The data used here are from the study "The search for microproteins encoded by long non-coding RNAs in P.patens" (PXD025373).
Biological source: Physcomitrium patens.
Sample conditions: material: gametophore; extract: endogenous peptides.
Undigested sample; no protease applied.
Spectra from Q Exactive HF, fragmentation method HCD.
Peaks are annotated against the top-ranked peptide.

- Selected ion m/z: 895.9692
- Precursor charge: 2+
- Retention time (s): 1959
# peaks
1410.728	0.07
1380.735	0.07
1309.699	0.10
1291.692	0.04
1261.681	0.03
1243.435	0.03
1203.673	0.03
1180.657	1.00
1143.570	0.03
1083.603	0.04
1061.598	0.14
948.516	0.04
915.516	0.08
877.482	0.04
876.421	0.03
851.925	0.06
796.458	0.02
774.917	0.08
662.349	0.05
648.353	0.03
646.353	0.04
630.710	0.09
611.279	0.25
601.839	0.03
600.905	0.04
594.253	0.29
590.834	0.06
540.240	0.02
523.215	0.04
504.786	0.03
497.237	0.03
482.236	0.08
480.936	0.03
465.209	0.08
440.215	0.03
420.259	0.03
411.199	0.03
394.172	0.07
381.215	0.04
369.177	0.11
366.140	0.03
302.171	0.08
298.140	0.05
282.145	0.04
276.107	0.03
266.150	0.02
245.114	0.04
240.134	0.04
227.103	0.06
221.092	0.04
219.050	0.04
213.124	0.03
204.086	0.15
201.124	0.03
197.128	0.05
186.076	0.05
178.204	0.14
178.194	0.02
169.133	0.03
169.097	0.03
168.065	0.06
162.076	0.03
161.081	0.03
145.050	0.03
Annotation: 648.353 [y6]; 915.516 [y9]; 1083.603 [y11]; 1180.657 [y12]; 590.834 [y12++]; 1309.699 [y13]; 1380.735 [y14]; 774.917 [y16++]; 411.199 [b5]; 482.236 [b6]; 611.279 [b7]; 876.421 [b10]; 1143.570 [b13]; 1291.692 [y13-H2O]; 646.353 [y13-H2O++]; 394.172 [b5-NH3]; 465.209 [b6-NH3]; 594.253 [b7-NH3]; 169.097 [PA internal]; 227.103 [EP internal]; 240.134 [PAA internal]; 266.150 [PPA internal]; 298.140 [AEP internal]; 369.177 [PAAE internal]
Peptide: AGNPAAEPPAPAVESKAIT [fairly high]
Chemical formula: C78H127N21O27; Calculated mass: 1789.9210 Da; Precursor mass error: +1.6 ppm; Backbone bonds with an ion: 7 of 18; Protein match: Remorin C-terminal domain-containing protein (PHYPA_010557, A0A2K1KC75); Location: 123-141; Taxon: Physcomitrium patens; Neutral mass: 1789.924 Da; Order not shown by the fragments: A1-N3, P4-A5, P9-A10, P11-V13, E14-T19